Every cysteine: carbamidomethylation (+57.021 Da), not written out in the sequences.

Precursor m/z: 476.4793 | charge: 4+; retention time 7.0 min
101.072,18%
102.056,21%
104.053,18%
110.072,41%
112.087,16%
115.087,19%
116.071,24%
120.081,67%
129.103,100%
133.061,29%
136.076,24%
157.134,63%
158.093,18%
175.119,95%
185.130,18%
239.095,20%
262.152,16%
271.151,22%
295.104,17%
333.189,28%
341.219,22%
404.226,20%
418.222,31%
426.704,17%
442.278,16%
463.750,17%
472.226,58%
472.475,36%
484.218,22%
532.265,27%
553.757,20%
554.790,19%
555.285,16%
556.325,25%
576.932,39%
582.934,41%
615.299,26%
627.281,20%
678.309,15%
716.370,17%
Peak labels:
ion	m/z
y1+	175.119
F immonium	120.081
prec-NH3++++	472.226
y14+++	582.934
b14+++	576.932
prec-NH3++++ 13C	472.475
b4+	418.222
b5+	532.265
b6-H2O+	615.299
Y immonium	136.076
y7++	484.218
b3+	271.151
E immonium	102.056
y8-NH3++	553.757
y9-NH3++	627.281
y1-NH3+	158.093
y6++	426.704
R-NH3 immonium	112.087
Best candidate: RGGFNTFRDRENYDR (0.99)
Mods: none | Elemental formula: C80H119N29O26 | Calculated mass: 1901.8881 Da | Precursor mass error: -0.0 ppm | Explained intensity: 51% | From protein: Probable ATP-dependent RNA helicase DDX5 (DDX5, P17844) | Residues: 502-516 | Measured neutral mass: 1901.888 Da | Order taken from the database: T6-R8, R10-D14

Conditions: The analysed material came from Homo sapiens. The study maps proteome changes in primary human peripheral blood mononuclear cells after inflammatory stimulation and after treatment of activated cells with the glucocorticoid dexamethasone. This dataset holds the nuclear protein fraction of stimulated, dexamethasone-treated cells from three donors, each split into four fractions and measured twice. Recorded for this sample: material: peripheral blood mononuclear cells; treatment: inflammatory stimulation plus dexamethasone; extract: nuclear proteins; method: Q Exactive LC-MS/MS. Digest: trypsin. Which fragmentation method? HCD.